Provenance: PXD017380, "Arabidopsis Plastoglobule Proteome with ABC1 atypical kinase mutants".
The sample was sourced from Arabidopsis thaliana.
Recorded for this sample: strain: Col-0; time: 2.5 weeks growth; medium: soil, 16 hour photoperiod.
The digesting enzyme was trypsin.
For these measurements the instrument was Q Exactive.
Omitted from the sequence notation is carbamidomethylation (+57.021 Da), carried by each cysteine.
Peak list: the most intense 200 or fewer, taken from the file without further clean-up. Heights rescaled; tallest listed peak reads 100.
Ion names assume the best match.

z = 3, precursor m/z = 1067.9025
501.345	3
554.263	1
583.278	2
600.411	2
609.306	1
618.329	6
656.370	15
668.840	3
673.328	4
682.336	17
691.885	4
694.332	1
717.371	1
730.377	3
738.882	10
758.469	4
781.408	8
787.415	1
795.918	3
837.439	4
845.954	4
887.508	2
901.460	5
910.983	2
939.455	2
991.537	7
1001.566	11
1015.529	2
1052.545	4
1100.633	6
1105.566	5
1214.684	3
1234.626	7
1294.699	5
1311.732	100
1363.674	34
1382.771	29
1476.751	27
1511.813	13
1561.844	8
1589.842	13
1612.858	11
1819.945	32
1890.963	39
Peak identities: 501.345 = y4; 600.411 = y5 +V; 758.469 = y7 +SA; 887.508 = y8 +E; 1001.566 = y9 +N; 1100.633 = y10 +V; 1214.684 = y11 +N; 1311.732 = y12 +P; 656.370 = y12++; 1382.771 = y13 +A; 691.885 = y13++; 1511.813 = y14 +E; 1612.858 = y15 +T; 618.329 = b5; 781.408 = b6 +Y; 991.537 = b8 +PL; 1105.566 = b9 +N; 1234.626 = b10 +E; 1363.674 = b11 +E; 682.336 = b11++; 1476.751 = b12 +L; 738.882 = b12++; 1589.842 = b13 +L; 845.954 = b14++ +T; 1819.945 = b15 +E; 1890.963 = b16 +A; 1294.699 = y12-NH3; 609.306 = b10-NH3++; 673.328 = b11-H2O++; 730.377 = b12-NH3++; 837.439 = b14-NH3++; 901.460 = b15-H2O++; 1561.844 = a13; 554.263 = int PNVNE; 583.278 = int PLNEE
Match: SNFIRYPLNEELLTEAPNVNESAVQLIK (secure)
PTMs: none; Elemental formula: C143H229N37O46; Theoretical neutral mass: 3200.6717 Da; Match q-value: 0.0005; Neutral mass: 3200.686 Da; Order not fixed by the main ion series: S1-R5, P7-L8, S22-A23, Q25-K28